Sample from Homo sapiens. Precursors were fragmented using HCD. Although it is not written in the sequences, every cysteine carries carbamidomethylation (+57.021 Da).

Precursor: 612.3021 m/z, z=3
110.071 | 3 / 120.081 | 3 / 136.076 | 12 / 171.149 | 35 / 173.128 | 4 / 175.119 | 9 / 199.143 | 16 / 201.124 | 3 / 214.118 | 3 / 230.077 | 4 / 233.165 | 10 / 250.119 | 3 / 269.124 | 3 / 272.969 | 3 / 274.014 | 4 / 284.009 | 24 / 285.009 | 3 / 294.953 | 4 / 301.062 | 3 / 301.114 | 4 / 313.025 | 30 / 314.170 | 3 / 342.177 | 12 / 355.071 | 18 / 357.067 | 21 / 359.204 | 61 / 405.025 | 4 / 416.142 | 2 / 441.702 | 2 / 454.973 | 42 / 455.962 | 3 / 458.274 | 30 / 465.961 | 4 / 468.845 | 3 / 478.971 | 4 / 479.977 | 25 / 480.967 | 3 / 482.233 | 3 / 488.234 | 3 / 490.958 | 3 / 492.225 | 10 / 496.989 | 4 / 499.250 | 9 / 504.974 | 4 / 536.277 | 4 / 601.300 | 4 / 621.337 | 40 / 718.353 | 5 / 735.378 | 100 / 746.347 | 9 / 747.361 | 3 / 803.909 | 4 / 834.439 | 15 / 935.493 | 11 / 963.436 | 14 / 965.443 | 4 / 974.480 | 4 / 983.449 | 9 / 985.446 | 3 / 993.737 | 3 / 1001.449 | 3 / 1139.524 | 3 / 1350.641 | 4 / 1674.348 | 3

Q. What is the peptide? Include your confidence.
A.
1. VVDNADGTQTVNYVPSR (high, 99%)

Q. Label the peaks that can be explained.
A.
mz,ion
735.378,y6
359.204,y3
621.337,y5
171.149,a2
458.274,y4
199.143,b2
834.439,y7
136.076,imm(Y)
342.177,y3-NH3
935.493,y8
175.119,y1
499.250,b5
983.449,b10-H2O
718.353,y6-NH3
230.077,internal-DN
301.114,internal-DNA
173.128,internal-TV-CO
1001.449,b10
201.124,internal-TV
314.170,b3
482.233,b5-NH3
214.118,internal-VN
416.142,internal-DNAD

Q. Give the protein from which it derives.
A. Filamin-A (FLNA, P21333), residues 1499 to 1515.

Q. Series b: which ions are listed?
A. b2, b3, b5 and b10.